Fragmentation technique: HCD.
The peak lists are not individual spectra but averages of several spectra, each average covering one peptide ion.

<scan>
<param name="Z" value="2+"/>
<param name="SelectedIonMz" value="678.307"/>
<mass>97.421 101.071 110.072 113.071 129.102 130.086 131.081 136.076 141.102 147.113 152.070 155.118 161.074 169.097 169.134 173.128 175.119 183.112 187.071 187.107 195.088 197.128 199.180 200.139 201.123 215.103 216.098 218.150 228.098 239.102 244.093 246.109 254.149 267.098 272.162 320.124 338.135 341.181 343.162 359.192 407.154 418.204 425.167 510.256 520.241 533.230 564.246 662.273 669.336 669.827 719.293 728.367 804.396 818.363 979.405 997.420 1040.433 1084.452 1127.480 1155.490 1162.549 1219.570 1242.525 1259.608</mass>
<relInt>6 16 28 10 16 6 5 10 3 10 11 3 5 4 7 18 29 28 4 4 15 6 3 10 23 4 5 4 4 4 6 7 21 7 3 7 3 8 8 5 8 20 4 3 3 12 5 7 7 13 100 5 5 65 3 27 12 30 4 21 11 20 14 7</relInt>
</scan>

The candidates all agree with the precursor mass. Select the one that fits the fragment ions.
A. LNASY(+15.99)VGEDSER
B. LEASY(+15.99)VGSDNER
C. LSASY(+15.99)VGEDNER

Choose C, LSASY(+15.99)VGEDNER. Totals of matched b and y ions: 2 for A, 4 for B and 13 for C.

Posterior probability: 99%
Peak annotations:
- imm(Y), 136.076
- a2, 173.128
- y1, 175.119
- b2-H2O, 183.112
- internal GE, 187.071
- b2, 201.123
- internal NE-CO, 216.098
- internal SAS-H2O, 228.098
- internal SY(+15.99)-CO, 239.102
- internal NE, 244.093
- internal SAS, 246.109
- b3-H2O, 254.149
- internal SY(+15.99), 267.098
- b3, 272.162
- internal ASY(+15.99)-H2O, 320.124
- internal ASY(+15.99), 338.135
- b4-H2O, 341.181
- b4, 359.192
- y3, 418.204
- internal SASY(+15.99), 425.167
- b5-H2O, 520.241
- y4, 533.230
- y5, 662.273
- y6, 719.293
- y7, 818.363
- y8-H2O, 979.405
- y8, 997.420
- y9, 1084.452
- y10, 1155.490
- y11, 1242.525